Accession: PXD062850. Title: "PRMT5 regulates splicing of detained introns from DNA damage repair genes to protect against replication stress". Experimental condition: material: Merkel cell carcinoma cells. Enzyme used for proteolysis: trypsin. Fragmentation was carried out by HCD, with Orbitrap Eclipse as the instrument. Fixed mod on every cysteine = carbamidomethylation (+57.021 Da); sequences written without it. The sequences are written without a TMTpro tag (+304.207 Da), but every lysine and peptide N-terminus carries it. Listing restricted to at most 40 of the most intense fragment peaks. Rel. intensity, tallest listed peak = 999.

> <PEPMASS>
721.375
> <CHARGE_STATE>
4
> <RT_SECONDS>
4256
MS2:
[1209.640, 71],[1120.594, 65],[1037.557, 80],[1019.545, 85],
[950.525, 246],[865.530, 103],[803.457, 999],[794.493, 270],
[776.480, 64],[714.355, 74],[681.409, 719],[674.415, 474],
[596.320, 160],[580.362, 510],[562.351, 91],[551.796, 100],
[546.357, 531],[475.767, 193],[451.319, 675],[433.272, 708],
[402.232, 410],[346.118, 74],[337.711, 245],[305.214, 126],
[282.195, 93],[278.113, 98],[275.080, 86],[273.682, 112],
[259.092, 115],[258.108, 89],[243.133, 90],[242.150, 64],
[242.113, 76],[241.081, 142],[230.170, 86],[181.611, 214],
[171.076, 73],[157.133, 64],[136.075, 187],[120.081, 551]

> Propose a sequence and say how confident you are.
QLQEFSTAIEEYNCALTEK
Confidence: 0.99

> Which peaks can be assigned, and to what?
imm(F)	120.081
imm(Y)	136.075
internal-EE-H2O	241.081
internal-LQ	242.150
internal-IE	243.133
internal-QE	258.108
internal-EE	259.092
internal-NC	275.080
internal-YN	278.113
whole tag	305.214
internal-NCA	346.118
b1	433.272
y1	451.319
b2	546.357
y2-H2O	562.351
y2	580.362
b3	674.415
y3	681.409
y4-H2O	776.480
y4	794.493
b4	803.457
y5	865.530
b5	950.525
b6-H2O	1019.545
b6	1037.557
b7-H2O	1120.594
b8	1209.640

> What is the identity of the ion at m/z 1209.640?
The ion at m/z 1209.640 is b8, corresponding to the first 8 residues (QLQEFSTA), charge 1+.

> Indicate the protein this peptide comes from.
Centromere/kinetochore protein zw10 homolog (ZW10, O43264), residues 111 to 129.

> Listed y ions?
y1, y2, y3, y4 and y5.